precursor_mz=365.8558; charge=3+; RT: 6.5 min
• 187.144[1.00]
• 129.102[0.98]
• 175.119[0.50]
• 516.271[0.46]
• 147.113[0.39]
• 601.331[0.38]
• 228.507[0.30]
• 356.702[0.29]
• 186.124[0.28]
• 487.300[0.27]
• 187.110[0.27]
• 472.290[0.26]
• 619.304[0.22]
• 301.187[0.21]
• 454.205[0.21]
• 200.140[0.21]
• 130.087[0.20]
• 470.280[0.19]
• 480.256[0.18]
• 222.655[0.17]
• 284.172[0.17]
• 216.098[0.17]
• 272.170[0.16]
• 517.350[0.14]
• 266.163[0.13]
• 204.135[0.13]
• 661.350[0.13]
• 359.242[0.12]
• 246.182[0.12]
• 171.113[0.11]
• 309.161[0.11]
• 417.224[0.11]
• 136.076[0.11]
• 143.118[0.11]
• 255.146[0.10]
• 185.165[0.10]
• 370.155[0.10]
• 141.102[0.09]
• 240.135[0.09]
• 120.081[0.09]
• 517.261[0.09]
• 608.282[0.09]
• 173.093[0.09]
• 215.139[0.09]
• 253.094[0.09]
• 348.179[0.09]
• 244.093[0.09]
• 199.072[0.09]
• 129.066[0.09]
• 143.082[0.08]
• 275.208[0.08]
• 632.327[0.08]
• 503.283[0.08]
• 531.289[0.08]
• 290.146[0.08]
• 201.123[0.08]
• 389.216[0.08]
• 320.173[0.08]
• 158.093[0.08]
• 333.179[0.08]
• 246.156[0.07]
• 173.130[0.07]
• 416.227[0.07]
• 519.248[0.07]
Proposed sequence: EGREPGPTPR
Conf.: 90%
Elemental formula: C45H74N16O16; Calculated mass: 1094.5469 Da; Error: -1.2 ppm; Explained intensity: 14%; Bonds covered: 4 of 9; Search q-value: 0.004; Source protein: Anion exchange protein 2 (SLC4A2, P04920); Taxon: Homo sapiens; Measured neutral mass: 1094.546 Da
Assigned peaks:
158.093: y1-NH3
175.119: y1
187.110: y3++
255.146: y2-NH3
272.170: y2
454.205: b4-H2O
470.280: y4
608.282: b6-H2O

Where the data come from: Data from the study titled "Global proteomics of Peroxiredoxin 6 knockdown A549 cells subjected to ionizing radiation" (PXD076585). The origin of the sample is Homo sapiens. The study asks which proteome changes make Peroxiredoxin 6 (PRDX6) knockdown A549 lung cancer cells more sensitive to ionizing-radiation-induced cell death. Cells were given PRDX6 knockdown, 4 Gy ionizing radiation, or both, and profiled by global proteomics. Conditions of this sample: strain: A549; material: cells. The digestion used trypsin. The measurements used Orbitrap Exploris 480 as the mass spectrometer and HCD for fragmentation.